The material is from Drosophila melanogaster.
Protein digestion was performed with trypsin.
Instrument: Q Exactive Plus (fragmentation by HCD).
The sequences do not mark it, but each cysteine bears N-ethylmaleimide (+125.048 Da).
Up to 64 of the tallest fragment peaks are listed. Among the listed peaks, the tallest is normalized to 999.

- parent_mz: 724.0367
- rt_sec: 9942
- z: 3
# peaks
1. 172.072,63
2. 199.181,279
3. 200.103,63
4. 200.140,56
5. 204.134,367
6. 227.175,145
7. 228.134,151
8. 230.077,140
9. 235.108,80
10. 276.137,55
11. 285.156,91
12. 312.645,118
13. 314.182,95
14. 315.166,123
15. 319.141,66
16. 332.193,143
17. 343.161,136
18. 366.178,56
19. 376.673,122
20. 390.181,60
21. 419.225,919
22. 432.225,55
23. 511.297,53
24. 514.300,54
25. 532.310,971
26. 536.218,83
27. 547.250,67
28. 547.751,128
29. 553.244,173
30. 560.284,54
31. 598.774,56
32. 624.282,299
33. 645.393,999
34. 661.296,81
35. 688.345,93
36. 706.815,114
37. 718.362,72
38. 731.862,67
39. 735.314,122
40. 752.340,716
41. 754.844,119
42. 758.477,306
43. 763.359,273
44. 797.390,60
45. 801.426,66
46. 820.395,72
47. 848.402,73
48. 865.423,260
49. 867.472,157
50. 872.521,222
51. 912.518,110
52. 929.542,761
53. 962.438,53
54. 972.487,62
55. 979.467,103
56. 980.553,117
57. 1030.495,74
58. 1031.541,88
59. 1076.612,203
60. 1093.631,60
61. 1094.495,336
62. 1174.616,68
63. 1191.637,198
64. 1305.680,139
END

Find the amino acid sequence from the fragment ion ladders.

The precursor at m/z 724.0367, charge 3+, has a neutral mass of 2169.088 Da.

The y series goes from the C-terminus, and its starting value is water plus a proton (19.018):
y2 204.134: +185.116 = a gap that could be G + K
y3 332.193: +128.059 = Q
y4 419.225: +87.032 = S
y5 532.310: +113.085 = L/I
y6 645.393: +113.083 = L/I
y7 758.477: +113.084 = L/I
y8 872.521: +114.044 = N
y9 929.542: +57.021 = G
y10 1076.612: +147.070 = F
y11 1191.637: +115.025 = D
y12 1305.680: +114.043 = N
From the last y ion up to MH+: 864.42 = a gap, left open

Reading the b ions from the N-terminus, with a proton (1.007) as the start:
b2 276.137: +275.130 = a gap that could be F + Q, or K + M(+15.99)
b3 390.181: +114.044 = N
b4 553.244: +163.063 = Y
b5 624.282: +71.038 = A
b6 752.340: +128.058 = Q
b7 865.423: +113.083 = L/I
b8 979.467: +114.044 = N
b9 1094.495: +115.028 = D

These steps get as far as {275.130}NYAQLNDFGNLLLSQ{185.116}, leaving the gaps open. Read L as L or I.

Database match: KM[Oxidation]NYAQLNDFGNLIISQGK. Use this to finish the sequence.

The gap of 275.130 is KM[Oxidation], calculated 275.130.
The gap of 185.116 is GK, calculated 185.116.
Peptide mass: 2169.089 Da (calculated).

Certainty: 99%
Ion assignments: 172.072 (int GN), 199.181 (int LI-28), 200.103 (int AQ), 200.140 (int LN-28), 204.134 (y2), 227.175 (int LI), 228.134 (int LN), 230.077 (int ND), 235.108 (int YA), 276.137 (b2), 285.156 (int GNL), 312.645 (b5^2), 314.182 (y3-18), 315.166 (y3-17), 319.141 (int FGN), 332.193 (y3), 343.161 (int LND), 376.673 (b6^2), 390.181 (b3), 419.225 (y4), 432.225 (int FGNL), 514.300 (y5-18), 532.310 (y5), 536.218 (b4-17), 547.751 (b9^2), 553.244 (b4), 560.284 (b5-64), 624.282 (b5), 645.393 (y6), 688.345 (b6-64), 706.815 (b12^2), 718.362 (parent-17^3), 735.314 (b6-17), 752.340 (b6), 754.844 (b13-17^2), 758.477 (y7), 763.359 (b13^2), 801.426 (b7-64), 848.402 (b7-17), 865.423 (b7), 872.521 (y8), 912.518 (y9-17), 929.542 (y9), 962.438 (b8-17), 979.467 (b8), 1030.495 (b9-64), 1076.612 (y10), 1094.495 (b9), 1174.616 (y11-17), 1191.637 (y11), 1305.680 (y12)